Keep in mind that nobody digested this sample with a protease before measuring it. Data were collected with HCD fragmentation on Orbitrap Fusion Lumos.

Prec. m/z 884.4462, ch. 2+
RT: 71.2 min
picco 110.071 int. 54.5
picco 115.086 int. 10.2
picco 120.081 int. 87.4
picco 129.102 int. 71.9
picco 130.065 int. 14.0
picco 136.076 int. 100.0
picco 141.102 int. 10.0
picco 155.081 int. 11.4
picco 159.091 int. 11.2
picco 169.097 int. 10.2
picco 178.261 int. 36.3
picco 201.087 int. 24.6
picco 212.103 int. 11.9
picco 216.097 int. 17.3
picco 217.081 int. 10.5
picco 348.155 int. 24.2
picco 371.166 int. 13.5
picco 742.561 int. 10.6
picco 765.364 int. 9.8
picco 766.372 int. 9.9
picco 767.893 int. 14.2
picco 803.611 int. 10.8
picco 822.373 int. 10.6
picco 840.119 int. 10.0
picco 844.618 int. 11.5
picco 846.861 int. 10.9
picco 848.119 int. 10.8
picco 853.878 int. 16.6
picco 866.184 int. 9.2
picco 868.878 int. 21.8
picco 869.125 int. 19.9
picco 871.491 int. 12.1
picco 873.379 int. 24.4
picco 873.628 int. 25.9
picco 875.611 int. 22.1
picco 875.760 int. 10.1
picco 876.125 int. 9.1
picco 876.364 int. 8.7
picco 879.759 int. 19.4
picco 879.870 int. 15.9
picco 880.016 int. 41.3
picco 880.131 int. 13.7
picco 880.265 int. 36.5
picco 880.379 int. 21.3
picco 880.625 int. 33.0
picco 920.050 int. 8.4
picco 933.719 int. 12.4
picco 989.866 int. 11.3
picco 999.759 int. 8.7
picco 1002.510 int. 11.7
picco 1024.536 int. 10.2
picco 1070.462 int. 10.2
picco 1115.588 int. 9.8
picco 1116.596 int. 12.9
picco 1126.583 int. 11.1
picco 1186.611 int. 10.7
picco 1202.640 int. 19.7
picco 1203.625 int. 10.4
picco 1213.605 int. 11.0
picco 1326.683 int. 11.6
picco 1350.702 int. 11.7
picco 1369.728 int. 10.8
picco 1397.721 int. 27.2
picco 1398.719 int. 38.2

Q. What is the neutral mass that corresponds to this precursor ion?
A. Using (m/z − 1.00728) × 2, the mass is 1766.878 Da.

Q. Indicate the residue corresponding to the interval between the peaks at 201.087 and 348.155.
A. Delta = 147.068; match: phenylalanine (F) (residue mass 147.068).

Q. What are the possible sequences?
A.
1. AEFAFSLYRQLAHQS | 99%

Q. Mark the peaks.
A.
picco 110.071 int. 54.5 H immonium
picco 115.086 int. 10.2 n/a
picco 120.081 int. 87.4 F immonium
picco 129.102 int. 71.9 n/a
picco 130.065 int. 14.0 n/a
picco 136.076 int. 100.0 Y immonium
picco 141.102 int. 10.0 n/a
picco 155.081 int. 11.4 n/a
picco 159.091 int. 11.2 n/a
picco 169.097 int. 10.2 n/a
picco 178.261 int. 36.3 n/a
picco 201.087 int. 24.6 b2
picco 212.103 int. 11.9 n/a
picco 216.097 int. 17.3 y2-18
picco 217.081 int. 10.5 y2-17
picco 348.155 int. 24.2 b3
picco 371.166 int. 13.5 y3
picco 742.561 int. 10.6 n/a
picco 765.364 int. 9.8 n/a
picco 766.372 int. 9.9 b7
picco 767.893 int. 14.2 b13^2+
picco 803.611 int. 10.8 n/a
picco 822.373 int. 10.6 n/a
picco 840.119 int. 10.0 n/a
picco 844.618 int. 11.5 n/a
picco 846.861 int. 10.9 n/a
picco 848.119 int. 10.8 n/a
picco 853.878 int. 16.6 n/a
picco 866.184 int. 9.2 n/a
picco 868.878 int. 21.8 n/a
picco 869.125 int. 19.9 n/a
picco 871.491 int. 12.1 n/a
picco 873.379 int. 24.4 n/a
picco 873.628 int. 25.9 n/a
picco 875.611 int. 22.1 n/a
picco 875.760 int. 10.1 n/a
picco 876.125 int. 9.1 n/a
picco 876.364 int. 8.7 n/a
picco 879.759 int. 19.4 n/a
picco 879.870 int. 15.9 n/a
picco 880.016 int. 41.3 n/a
picco 880.131 int. 13.7 n/a
picco 880.265 int. 36.5 n/a
picco 880.379 int. 21.3 n/a
picco 880.625 int. 33.0 n/a
picco 920.050 int. 8.4 n/a
picco 933.719 int. 12.4 n/a
picco 989.866 int. 11.3 n/a
picco 999.759 int. 8.7 n/a
picco 1002.510 int. 11.7 y8
picco 1024.536 int. 10.2 n/a
picco 1070.462 int. 10.2 n/a
picco 1115.588 int. 9.8 y9
picco 1116.596 int. 12.9 y9 13C
picco 1126.583 int. 11.1 n/a
picco 1186.611 int. 10.7 n/a
picco 1202.640 int. 19.7 n/a
picco 1203.625 int. 10.4 n/a
picco 1213.605 int. 11.0 b10
picco 1326.683 int. 11.6 b11
picco 1350.702 int. 11.7 n/a
picco 1369.728 int. 10.8 a12
picco 1397.721 int. 27.2 b12
picco 1398.719 int. 38.2 b12 13C